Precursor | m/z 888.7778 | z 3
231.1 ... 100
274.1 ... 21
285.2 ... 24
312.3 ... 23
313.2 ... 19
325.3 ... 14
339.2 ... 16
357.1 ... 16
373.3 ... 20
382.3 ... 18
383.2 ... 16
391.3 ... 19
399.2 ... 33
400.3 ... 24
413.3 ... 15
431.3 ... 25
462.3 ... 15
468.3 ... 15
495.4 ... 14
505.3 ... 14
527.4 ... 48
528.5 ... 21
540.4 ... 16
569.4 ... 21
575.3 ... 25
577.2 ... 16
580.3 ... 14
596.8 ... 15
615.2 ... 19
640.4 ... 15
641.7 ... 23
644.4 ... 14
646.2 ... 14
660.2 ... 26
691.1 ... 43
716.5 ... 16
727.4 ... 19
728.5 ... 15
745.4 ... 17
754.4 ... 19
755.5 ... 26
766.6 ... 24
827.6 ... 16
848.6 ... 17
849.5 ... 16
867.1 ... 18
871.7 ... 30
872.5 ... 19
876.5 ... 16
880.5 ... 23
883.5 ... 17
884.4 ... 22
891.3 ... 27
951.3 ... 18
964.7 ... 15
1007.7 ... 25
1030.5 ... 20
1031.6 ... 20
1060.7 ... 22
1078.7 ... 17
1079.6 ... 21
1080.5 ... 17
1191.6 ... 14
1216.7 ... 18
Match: AAGLSLTMFDAIVSADAFENLKPAPD (0.99)
Modifications: none; Cleavages seen: 12 of 25; Precursor neutral mass: 2663.312 Da; Order not shown by the fragments: A1-M8, F9-A11, V13-S14, D16-A17, P23-A24, P25-D26
Annotation: y2+ 231.1, y4+ 399.2, y5+ 527.4, y6+ 640.4, y7+ 754.4, y8+ 883.5, y9+ 1030.5, y11+ 1216.7, y12++ 644.4, b8+ 745.4, b11+ 1078.7, b12+ 1191.6, b8-H2O+ 727.4, y5+ isotope 528.5

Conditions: Taxonomy: Arabidopsis thaliana. Sample details: genotype: DCS4 overexpression (Flag tag); treatment: immunoprecipitation bait DCS4 (Flag tag). Proteins were subjected to digestion with trypsin. Note that the data were acquired on Orbitrap Fusion with HCD fragmentation. Expect fragment mass errors of up to 0.5 m/z.